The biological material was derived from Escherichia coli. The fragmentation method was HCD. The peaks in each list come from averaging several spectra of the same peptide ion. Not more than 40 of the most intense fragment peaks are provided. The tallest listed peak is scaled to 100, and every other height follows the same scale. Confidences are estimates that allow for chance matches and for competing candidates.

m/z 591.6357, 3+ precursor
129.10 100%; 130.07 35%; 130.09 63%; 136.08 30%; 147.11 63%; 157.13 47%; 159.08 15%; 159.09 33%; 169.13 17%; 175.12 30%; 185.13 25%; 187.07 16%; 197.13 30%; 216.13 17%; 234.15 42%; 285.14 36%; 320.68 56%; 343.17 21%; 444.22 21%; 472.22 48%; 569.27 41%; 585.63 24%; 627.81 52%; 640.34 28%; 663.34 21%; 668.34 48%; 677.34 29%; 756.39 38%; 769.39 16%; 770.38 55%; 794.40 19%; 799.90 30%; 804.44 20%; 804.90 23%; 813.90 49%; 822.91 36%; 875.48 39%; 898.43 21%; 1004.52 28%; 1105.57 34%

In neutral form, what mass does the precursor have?
Evaluating 3 × (m/z − 1.00728) gives 1771.885 Da.

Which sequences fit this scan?
GEREPVTEAERVWSK [near certain, 99%]

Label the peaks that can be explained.
129.10 → y_1-H2O
147.11 → y_1
130.09 → y_1-NH3
770.38 → b_13^2
627.81 → b_11^2
813.90 → b_14^2
472.22 → b_4
668.34 → b_6
234.15 → y_2
569.27 → b_5
875.48 → y_7
285.14 → b_5^2
1105.57 → y_9
159.09 → immonium W
197.13 → PV internal
677.34 → b_12^2
1004.52 → y_8
640.34 → a_6
585.63 → precursor-H2O^3
804.90 → b_14-H2O^2
444.22 → a_4
343.17 → b_3
898.43 → b_8
804.44 → y_6
169.13 → PV-CO internal
216.13 → y_2-H2O
769.39 → b_7
187.07 → b_2
159.08 → a_2

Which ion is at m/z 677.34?
m/z 677.34 is labelled b_12^2, which refers to the first 12 residues (GEREPVTEAERV), charge 2+.